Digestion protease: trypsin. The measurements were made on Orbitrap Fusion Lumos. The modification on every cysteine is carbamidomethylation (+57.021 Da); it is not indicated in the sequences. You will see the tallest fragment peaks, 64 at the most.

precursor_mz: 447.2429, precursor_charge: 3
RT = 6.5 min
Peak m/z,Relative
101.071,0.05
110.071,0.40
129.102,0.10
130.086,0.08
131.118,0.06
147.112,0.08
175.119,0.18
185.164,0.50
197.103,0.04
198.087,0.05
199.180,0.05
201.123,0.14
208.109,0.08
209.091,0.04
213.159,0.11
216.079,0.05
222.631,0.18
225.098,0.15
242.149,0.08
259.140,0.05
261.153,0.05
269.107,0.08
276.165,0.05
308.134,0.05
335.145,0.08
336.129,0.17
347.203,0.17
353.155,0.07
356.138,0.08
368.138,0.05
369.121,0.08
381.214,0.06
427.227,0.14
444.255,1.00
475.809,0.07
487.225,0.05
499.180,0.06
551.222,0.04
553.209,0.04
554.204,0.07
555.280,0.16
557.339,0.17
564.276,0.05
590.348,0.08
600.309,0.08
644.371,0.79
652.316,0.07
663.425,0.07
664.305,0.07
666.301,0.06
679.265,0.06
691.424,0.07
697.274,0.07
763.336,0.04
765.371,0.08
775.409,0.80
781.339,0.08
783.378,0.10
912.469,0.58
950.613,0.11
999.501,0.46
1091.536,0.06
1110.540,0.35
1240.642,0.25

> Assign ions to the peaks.
175.119 -> y1 +R, 276.165 -> y2 +T, 347.203 -> y3 +A, 444.255 -> y4 +P, 222.631 -> y4 2+, 557.339 -> y5 +L, 644.371 -> y6 +S, 775.409 -> y7 +M, 912.469 -> y8 +H, 999.501 -> y9 +S, 1240.642 -> y11 +LQ, 213.159 -> b2 +VL, 783.378 -> b7, 259.140 -> y2-NH3, 427.227 -> y4-NH3, 1110.540 -> y10-NH3, 555.280 -> y10-H2O 2+, 765.371 -> b7-H2O, 185.164 -> a2, 197.103 -> int. SH-CO, 201.123 -> int. SL, 225.098 -> int. SH, 242.149 -> int. LQ, 269.107 -> int. HM, 335.145 -> int. QSH-H2O, 353.155 -> int. QSH, 356.138 -> int. SHM, 101.071 -> imm. Q, 110.071 -> imm. H

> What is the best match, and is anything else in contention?
VLQSHMSLPATR (99%)

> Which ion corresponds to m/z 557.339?
m/z 557.339: y5, the last 5 residues (LPATR), charge 1+.